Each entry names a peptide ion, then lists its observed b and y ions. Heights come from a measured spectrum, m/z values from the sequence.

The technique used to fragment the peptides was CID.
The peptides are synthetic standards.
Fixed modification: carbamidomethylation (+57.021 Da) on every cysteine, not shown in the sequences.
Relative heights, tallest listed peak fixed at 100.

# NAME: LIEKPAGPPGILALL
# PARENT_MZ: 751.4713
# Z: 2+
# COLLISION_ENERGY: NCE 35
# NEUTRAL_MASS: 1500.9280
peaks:
227.175:5% <b2>
245.186:10% <y2>
316.223:4% <y3>
355.216:2% <b7^2+>
356.218:15% <b3>
429.307:10% <y4>
452.269:1% <b9^2+>
480.779:1% <b10^2+>
484.313:29% <b4>
537.321:8% <b11^2+>
542.391:1% <y5>
573.866:4% <y12^2+>
581.366:4% <b5>
593.863:17% <b12^2+>
599.413:1% <y6>
629.382:100% <b13^2+>
638.387:38% <y13^2+>
652.403:20% <b6>
685.924:91% <b14^2+>
694.929:14% <y14^2+>
696.465:8% <y7>
709.424:30% <b7>
793.518:26% <y8>
806.477:4% <b8>
850.540:18% <y9>
903.530:3% <b9>
921.577:3% <y10>
960.551:7% <b10>
1018.630:72% <y11>
1073.635:39% <b11>
1146.724:21% <y12>
1186.719:30% <b12>
1257.757:36% <b13>
1275.767:13% <y13>
1370.841:1% <b14>
//

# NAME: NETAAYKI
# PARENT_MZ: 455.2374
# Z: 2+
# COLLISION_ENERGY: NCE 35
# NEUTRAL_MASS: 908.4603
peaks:
132.102:3% <y1>
244.093:48% <b2>
260.197:23% <y2>
283.171:1% <y5^2+>
333.695:1% <y6^2+>
345.140:12% <b3>
389.690:35% <b7^2+>
398.216:17% <y7^2+>
416.178:17% <b4>
423.260:16% <y3>
487.215:8% <b5>
494.297:24% <y4>
565.334:35% <y5>
650.278:26% <b6>
666.382:100% <y6>
778.373:25% <b7>
795.425:2% <y7>
//

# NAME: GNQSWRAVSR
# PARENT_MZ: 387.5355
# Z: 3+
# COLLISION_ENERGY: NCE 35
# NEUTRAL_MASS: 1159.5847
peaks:
172.072:12% <b2>
175.119:4% <y1>
181.113:1% <y3^2+>
216.632:1% <y4^2+>
262.151:12% <y2>
294.682:25% <y5^2+>
300.130:5% <b3>
361.219:11% <y3>
365.175:5% <b6^2+>
387.162:1% <b4>
387.722:2% <y6^2+>
400.694:3% <b7^2+>
431.238:60% <y7^2+>
432.257:21% <y4>
450.228:5% <b8^2+>
493.744:1% <b9^2+>
495.267:100% <y8^2+>
552.289:1% <y9^2+>
573.242:1% <b5>
588.358:1% <y5>
729.343:1% <b6>
800.380:1% <b7>
//

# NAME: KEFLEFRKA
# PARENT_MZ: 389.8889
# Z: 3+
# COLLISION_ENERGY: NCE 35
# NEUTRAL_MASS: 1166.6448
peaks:
187.629:1% <y3^2+>
203.110:1% <b3^2+>
218.150:1% <y2>
258.145:1% <b2>
261.163:100% <y4^2+>
324.174:1% <b5^2+>
325.685:2% <y5^2+>
374.251:2% <y3>
382.227:2% <y6^2+>
405.213:2% <b3>
455.761:23% <y7^2+>
475.758:2% <b7^2+>
518.297:4% <b4>
520.282:64% <y8^2+>
521.319:12% <y4>
647.340:12% <b5>
650.362:3% <y5>
763.446:1% <y6>
950.509:1% <b7>
//

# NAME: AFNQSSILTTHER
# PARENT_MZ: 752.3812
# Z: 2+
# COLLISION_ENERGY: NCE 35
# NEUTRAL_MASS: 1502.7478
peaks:
219.113:1% <b2>
304.162:4% <y2>
333.156:3% <b3>
435.246:2% <y7^2+>
441.220:18% <y3>
461.214:7% <b4>
522.278:4% <y9^2+>
542.268:44% <y4>
548.246:8% <b5>
586.307:12% <y10^2+>
600.804:4% <b11^2+>
635.278:6% <b6>
643.316:100% <y5>
643.328:100% <y11^2+>
665.325:5% <b12^2+>
748.362:1% <b7>
756.400:5% <y6>
861.446:7% <b8>
869.484:24% <y7>
956.516:45% <y8>
962.494:8% <b9>
1043.548:48% <y9>
1063.542:3% <b10>
1171.607:5% <y10>
1200.601:6% <b11>
1285.650:4% <y11>
1329.643:20% <b12>
//

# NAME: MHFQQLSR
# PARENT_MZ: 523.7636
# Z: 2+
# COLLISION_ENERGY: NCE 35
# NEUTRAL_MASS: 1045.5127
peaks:
175.119:2% <y1>
252.150:9% <y4^2+>
262.151:4% <y2>
269.107:53% <b2>
316.180:1% <y5^2+>
336.650:1% <b5^2+>
375.235:4% <y3>
393.192:1% <b6^2+>
416.175:17% <b3>
458.243:46% <y7^2+>
503.294:8% <y4>
544.234:3% <b4>
631.352:22% <y5>
672.292:3% <b5>
778.421:100% <y6>
785.376:5% <b6>
872.408:2% <b7>
915.480:5% <y7>
//

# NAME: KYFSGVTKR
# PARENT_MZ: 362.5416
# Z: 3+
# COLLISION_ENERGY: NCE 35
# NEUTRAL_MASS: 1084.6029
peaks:
152.111:1% <y2^2+>
175.119:4% <y1>
202.634:5% <y3^2+>
252.169:2% <y4^2+>
280.679:1% <y5^2+>
292.147:1% <b5^2+>
292.166:1% <b2>
303.214:4% <y2>
324.195:5% <y6^2+>
392.205:1% <b7^2+>
397.730:37% <y7^2+>
404.262:17% <y3>
439.234:1% <b3>
479.261:100% <y8^2+>
503.330:1% <y4>
526.266:1% <b4>
560.352:2% <y5>
583.287:6% <b5>
647.383:9% <y6>
682.356:2% <b6>
783.404:1% <b7>
794.452:1% <y7>
//

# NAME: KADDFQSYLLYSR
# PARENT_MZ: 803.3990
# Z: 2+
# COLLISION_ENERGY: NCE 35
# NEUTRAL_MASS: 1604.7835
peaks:
262.151:7% <y2>
315.166:16% <b3>
353.164:3% <b6^2+>
425.214:39% <y3>
430.193:44% <b4>
451.243:2% <y7^2+>
478.211:7% <b8^2+>
515.272:7% <y8^2+>
538.298:44% <y4>
577.262:19% <b5>
588.806:1% <y9^2+>
591.295:5% <b10^2+>
646.320:23% <y10^2+>
651.382:42% <y5>
672.827:16% <b11^2+>
705.320:18% <b6>
716.343:15% <b12^2+>
739.352:45% <y12^2+>
792.352:22% <b7>
814.446:33% <y6>
901.478:79% <y7>
955.416:14% <b8>
1029.536:58% <y8>
1068.500:21% <b9>
1176.605:100% <y9>
1181.584:30% <b10>
1291.632:40% <y10>
1344.647:13% <b11>
1406.659:36% <y11>
1431.679:14% <b12>
1477.696:40% <y12>
//

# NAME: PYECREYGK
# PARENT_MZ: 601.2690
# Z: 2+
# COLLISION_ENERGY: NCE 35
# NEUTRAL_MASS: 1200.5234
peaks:
204.134:17% <y2>
261.123:27% <b2>
353.652:3% <b5^2+>
367.198:60% <y3>
390.166:28% <b3>
406.690:6% <y6^2+>
418.174:7% <b6^2+>
471.211:27% <y7^2+>
496.240:15% <y4>
499.705:28% <b7^2+>
528.216:28% <b8^2+>
550.197:13% <b4>
552.743:100% <y8^2+>
652.341:17% <y5>
706.298:19% <b5>
812.372:64% <y6>
835.340:93% <b6>
941.415:88% <y7>
998.404:48% <b7>
1055.425:38% <b8>
1104.478:27% <y8>
//

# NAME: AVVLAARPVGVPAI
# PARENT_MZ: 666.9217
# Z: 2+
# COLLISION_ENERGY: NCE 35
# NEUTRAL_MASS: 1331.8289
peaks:
203.139:1% <y2>
270.181:1% <b3>
300.192:48% <y3>
341.224:1% <b7^2+>
383.265:1% <b4>
399.260:1% <y4>
439.285:1% <b9^2+>
440.274:1% <y9^2+>
454.302:3% <b5>
456.282:3% <y5>
467.795:1% <b10^2+>
475.793:1% <y10^2+>
517.329:4% <b11^2+>
525.340:4% <b6>
532.335:1% <y11^2+>
555.350:1% <y6>
565.856:6% <b12^2+>
581.869:2% <y12^2+>
601.374:17% <b13^2+>
631.403:1% <y13^2+>
652.403:17% <y7>
681.441:25% <b7>
778.493:1% <b8>
808.504:6% <y8>
877.562:10% <b9>
879.541:8% <y9>
934.583:3% <b10>
950.578:4% <y10>
1033.652:100% <b11>
1063.662:1% <y11>
1130.704:1% <b12>
1162.731:1% <y12>
1201.742:1% <b13>
//

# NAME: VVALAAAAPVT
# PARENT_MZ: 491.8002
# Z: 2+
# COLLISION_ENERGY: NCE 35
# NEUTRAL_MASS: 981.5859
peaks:
199.144:4% <b2>
219.134:2% <y2>
270.181:4% <b3>
316.187:46% <y3>
383.265:15% <b4>
387.224:73% <y4>
454.302:30% <b5>
458.261:36% <y5>
525.340:51% <b6>
529.298:39% <y6>
596.377:100% <b7>
600.335:9% <y7>
667.414:72% <b8>
713.419:3% <y8>
764.466:3% <b9>
784.456:6% <y9>
863.535:48% <b10>
883.525:1% <y10>
//

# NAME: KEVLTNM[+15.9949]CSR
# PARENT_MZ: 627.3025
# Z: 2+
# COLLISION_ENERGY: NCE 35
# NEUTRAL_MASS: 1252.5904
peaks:
175.119:1% <y1>
258.145:17% <b2>
262.151:3% <y2>
342.134:3% <y5^2+>
343.198:1% <b6^2+>
357.213:21% <b3>
392.657:6% <y6^2+>
422.182:9% <y3>
449.199:6% <y7^2+>
470.297:22% <b4>
498.734:4% <y8^2+>
540.247:7% <b9^2+>
563.255:9% <y9^2+>
569.217:27% <y4>
571.345:16% <b5>
683.260:43% <y5>
685.388:5% <b6>
784.308:100% <y6>
832.423:3% <b7>
897.392:70% <y7>
992.454:2% <b8>
996.460:77% <y8>
1079.486:3% <b9>
1125.503:67% <y9>
//

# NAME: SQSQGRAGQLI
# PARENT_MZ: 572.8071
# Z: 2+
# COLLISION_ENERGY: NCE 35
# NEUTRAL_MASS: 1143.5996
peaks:
216.098:18% <b2>
245.186:14% <y2>
303.130:5% <b3>
322.659:1% <b6^2+>
329.206:1% <y6^2+>
358.178:2% <b7^2+>
373.245:2% <y3>
421.746:1% <y8^2+>
430.266:3% <y4>
431.188:8% <b4>
450.718:15% <b9^2+>
465.262:13% <y9^2+>
488.210:1% <b5>
501.303:7% <y5>
507.260:100% <b10^2+>
529.291:5% <y10^2+>
644.311:16% <b6>
657.404:6% <y6>
714.426:40% <y7>
715.348:26% <b7>
772.370:6% <b8>
842.484:17% <y8>
900.428:30% <b9>
929.516:48% <y9>
1013.512:3% <b10>
//

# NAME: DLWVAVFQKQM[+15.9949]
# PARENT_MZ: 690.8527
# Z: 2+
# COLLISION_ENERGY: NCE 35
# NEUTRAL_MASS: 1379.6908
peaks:
229.118:3% <b2>
294.112:14% <y2>
349.171:1% <y5^2+>
398.705:1% <y6^2+>
415.198:51% <b3>
422.207:84% <y3>
434.223:1% <y7^2+>
483.758:1% <y8^2+>
514.266:52% <b4>
544.300:3% <b9^2+>
550.265:60% <y4>
576.797:42% <y9^2+>
585.303:96% <b5>
608.330:8% <b10^2+>
633.339:9% <y10^2+>
684.372:8% <b6>
697.334:66% <y5>
796.402:73% <y6>
831.440:69% <b7>
867.439:100% <y7>
959.499:41% <b8>
966.508:35% <y8>
1087.594:18% <b9>
1152.587:1% <y9>
1215.652:59% <b10>
//